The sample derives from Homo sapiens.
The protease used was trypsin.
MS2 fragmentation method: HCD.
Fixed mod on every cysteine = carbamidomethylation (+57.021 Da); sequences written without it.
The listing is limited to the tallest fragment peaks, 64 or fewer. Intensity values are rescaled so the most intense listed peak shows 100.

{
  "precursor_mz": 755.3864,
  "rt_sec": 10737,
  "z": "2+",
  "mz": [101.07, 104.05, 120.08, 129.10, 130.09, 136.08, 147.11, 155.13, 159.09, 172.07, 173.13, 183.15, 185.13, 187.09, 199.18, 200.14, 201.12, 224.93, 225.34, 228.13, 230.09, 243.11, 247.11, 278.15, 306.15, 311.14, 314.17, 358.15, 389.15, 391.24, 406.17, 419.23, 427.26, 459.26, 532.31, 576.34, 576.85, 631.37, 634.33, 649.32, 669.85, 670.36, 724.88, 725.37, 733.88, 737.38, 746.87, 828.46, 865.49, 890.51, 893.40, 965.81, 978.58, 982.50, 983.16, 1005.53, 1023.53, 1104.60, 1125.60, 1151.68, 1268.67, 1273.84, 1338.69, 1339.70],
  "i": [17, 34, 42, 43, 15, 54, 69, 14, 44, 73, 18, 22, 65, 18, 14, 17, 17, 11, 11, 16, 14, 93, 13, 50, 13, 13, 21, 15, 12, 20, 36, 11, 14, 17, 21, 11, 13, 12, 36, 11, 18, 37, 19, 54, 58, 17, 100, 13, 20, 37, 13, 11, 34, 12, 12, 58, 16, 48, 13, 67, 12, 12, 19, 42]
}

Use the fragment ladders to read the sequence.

Precursor record: m/z 755.3864 | charge 2+ | neutral mass 1508.758 Da.

Reading from the C-terminal end, the y series starts at water plus a proton (19.018):
y1 147.11: +128.09 = K
y2 278.15: +131.04 = M
y3 391.24: +113.09 = L/I
y5 649.32: +258.08 = tentatively E + E
y7 890.51: +241.19 = a gap consistent with K + L/I
y8 1005.53: +115.02 = D
y9 1104.60: +99.07 = V
y11 1338.69: +234.09 = a gap consistent with A + Y, or F + S
Intact peptide (MH+) less the final y ion: 171.08 = a gap consistent with G + N

b series, read from the N-terminus, beginning at a proton (1.007):
b? 172.07: +171.06 = a gap consistent with G + N
b? 243.11: +71.04 = A
b? 406.17: +163.06 = Y

These steps get as far as {171.06}AYVD{241.19}{258.08}LMK, leaving the gaps open. Any L could be I.

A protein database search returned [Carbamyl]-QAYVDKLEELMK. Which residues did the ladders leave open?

171.06: [Carbamyl]-Q, 171.064 by calculation
241.19: KL, 241.179 by calculation
258.08: EE, 258.085 by calculation
The whole peptide comes to 1508.754 Da, against 1508.758 measured.

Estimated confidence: 0.99
Peak assignments: 746.87 p-NH3^2, 243.11 b2, 172.07 b1, 147.11 y1, 1005.53 y8, 136.08 imm(Y), 278.15 y2, 1104.60 y9, 129.10 y1-H2O, 890.51 y7, 634.33 y10^2, 406.17 b3, 104.05 imm(M), 391.24 y3, 1338.69 y11, 669.85 y11^2, 101.07 imm(Q), 130.09 y1-NH3, 389.15 b3-NH3, 649.32 y5